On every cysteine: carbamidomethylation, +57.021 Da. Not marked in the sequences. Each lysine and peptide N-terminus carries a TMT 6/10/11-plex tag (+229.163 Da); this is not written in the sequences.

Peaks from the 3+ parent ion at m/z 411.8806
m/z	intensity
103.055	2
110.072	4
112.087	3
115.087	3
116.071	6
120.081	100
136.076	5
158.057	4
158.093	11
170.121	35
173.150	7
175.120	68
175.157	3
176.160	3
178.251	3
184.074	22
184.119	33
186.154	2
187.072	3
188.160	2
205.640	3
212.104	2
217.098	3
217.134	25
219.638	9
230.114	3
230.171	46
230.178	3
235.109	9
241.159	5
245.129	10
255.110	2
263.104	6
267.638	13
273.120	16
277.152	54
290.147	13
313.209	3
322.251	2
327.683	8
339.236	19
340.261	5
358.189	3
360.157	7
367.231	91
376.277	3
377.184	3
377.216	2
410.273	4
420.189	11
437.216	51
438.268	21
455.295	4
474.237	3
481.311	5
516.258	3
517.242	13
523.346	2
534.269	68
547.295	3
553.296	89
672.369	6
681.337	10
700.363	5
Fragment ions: 175.120 (y1), 290.147 (y2), 437.216 (y3), 534.269 (y4), 267.638 (y4^2), 681.337 (y5), 367.231 (b1), 184.119 (b1^2), 438.268 (b2), 219.638 (b2^2), 553.296 (b3), 277.152 (b3^2), 700.363 (b4), 158.093 (y1-NH3), 273.120 (y2-NH3), 420.189 (y3-NH3), 516.258 (y4-H2O), 517.242 (y4-NH3), 339.236 (a1), 410.273 (a2), 672.369 (a4), 187.072 (internal AD), 217.134 (internal FP-CO), 235.109 (internal DF-CO), 245.129 (internal FP), 263.104 (internal DF), 360.157 (internal DFP), 110.072 (imm. H), 112.087 (imm. R-NH3), 120.081 (imm. F), 230.171 (tag ion)
Best match: HADFPFDR, confident
Modified residues: only the fixed ones
Chemical formula: C54[13C]4H81N14[15N]O15
Calculated monoisotopic mass: 1232.6141 Da
Mass error: +4.7 ppm
Cleavages seen: 7 of 7
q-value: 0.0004
Protein match: Transcriptional regulator, CdaR (Dhaf_0552, B8FUX3)
Protein positions: 343-350
Precursor neutral mass: 1232.620 Da

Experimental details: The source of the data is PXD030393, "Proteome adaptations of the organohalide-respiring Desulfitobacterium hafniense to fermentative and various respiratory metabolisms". The sample originates from Desulfitobacterium hafniense DCB-2. Experimental condition: strain: DCB-2; material: cells; extract: OFF-Gel peptide fraction; fraction: 04. Enzymatic digestion was performed using trypsin. MS2 spectra: HCD, acquired on Orbitrap Fusion Lumos.